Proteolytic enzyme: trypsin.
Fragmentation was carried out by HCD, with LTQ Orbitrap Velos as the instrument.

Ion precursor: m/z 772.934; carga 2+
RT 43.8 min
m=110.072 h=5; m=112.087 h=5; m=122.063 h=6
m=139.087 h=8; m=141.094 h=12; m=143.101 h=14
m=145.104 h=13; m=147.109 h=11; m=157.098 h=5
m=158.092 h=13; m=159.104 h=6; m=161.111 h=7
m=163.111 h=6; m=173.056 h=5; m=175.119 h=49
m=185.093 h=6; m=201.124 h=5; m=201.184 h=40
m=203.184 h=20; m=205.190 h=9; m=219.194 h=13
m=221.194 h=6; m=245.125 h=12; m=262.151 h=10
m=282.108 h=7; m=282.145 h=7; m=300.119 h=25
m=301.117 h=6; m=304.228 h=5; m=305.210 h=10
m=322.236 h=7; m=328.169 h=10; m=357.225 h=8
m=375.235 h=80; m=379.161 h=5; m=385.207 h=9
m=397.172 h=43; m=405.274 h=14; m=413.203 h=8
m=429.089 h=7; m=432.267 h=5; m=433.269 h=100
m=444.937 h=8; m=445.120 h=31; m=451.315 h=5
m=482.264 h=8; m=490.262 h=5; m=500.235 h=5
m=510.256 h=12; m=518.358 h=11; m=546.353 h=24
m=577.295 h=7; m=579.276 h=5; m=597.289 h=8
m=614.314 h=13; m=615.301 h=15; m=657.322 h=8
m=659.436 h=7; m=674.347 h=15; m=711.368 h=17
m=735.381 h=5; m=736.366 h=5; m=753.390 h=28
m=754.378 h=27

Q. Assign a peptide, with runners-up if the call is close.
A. (itraq8)-QLLDPPSDLSR
Est. probability: 99%

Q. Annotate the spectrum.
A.
immonium R-NH3 112.09
int(PS-CO) 157.10
y1-NH3 158.09
y1 175.12
int(PS) 185.09
int(LS) 201.12
y2-NH3 245.13
y2 262.15
int(PSD-H2O) 282.11
int(PPS) 282.15
int(PSD) 300.12
cleaved tag 305.21
y3-H2O 357.23
y3 375.24
int(DPPS) 397.17
a1 405.27
int(PSDL) 413.20
b1 433.27
y4 490.26
int(PSDLS) 500.24
int(PPSDL) 510.26
a2 518.36
b2 546.35
y5 577.30
int(PPSDLS) 597.29
y6-NH3 657.32
b3 659.44
y6 674.35
y7-H2O 753.39
y7-NH3 754.38

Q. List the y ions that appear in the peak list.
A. y1, y2, y3, y4, y5 and y6.

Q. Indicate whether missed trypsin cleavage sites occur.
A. No missed sites.

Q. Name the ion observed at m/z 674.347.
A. Peak at m/z 674.347, assigned y6: the last 6 residues (PSDLSR), charge 1+.